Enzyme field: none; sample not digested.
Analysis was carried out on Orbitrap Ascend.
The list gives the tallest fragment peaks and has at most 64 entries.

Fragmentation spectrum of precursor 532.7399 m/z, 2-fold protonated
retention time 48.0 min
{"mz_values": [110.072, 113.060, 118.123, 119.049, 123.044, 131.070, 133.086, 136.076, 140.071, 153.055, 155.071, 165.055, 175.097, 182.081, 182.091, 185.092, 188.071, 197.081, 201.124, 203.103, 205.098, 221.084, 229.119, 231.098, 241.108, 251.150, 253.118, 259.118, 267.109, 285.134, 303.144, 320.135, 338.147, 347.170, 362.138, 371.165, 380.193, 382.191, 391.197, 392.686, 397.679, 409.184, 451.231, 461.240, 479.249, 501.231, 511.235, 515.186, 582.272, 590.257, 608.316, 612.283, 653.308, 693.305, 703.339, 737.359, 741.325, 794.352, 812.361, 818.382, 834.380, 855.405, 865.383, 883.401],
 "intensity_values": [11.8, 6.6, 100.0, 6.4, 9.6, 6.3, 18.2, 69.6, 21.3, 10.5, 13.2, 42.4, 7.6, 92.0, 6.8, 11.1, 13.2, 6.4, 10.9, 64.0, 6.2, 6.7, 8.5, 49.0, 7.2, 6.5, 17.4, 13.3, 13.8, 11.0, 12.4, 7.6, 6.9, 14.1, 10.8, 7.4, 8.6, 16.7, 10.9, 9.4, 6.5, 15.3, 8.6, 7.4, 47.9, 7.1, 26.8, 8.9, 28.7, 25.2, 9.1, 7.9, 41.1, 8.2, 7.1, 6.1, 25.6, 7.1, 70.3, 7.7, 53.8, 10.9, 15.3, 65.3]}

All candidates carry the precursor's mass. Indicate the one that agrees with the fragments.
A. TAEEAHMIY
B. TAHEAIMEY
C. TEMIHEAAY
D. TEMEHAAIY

C, which is TEMIHEAAY. The counts of b and y ions that match are 3 for A, 2 for B, 12 for C and 6 for D.

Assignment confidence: firm
Assignments: y1 (182.081), b7 (812.361), Imm-Y (136.076), b8 (883.401), a2 (203.103), y7 (834.380), b2 (231.098), int(EMIH) (511.235), b6 (741.325), y5 (590.257), y2 (253.118), int(MIH) (382.191), int(HEAA) (409.184), b8-H2O (865.383), int(HE) (267.109), Imm-H (110.072), a8 (855.405), b3 (362.138), int(IHEA) (451.231), int(IHE) (380.193), b5 (612.283), int(HEA-H2O) (320.135), b6(2+) (371.165), y6 (703.339), b7-H2O (794.352), int(HEA) (338.147), b7-H2O(2+) (397.679), int(IH) (251.150)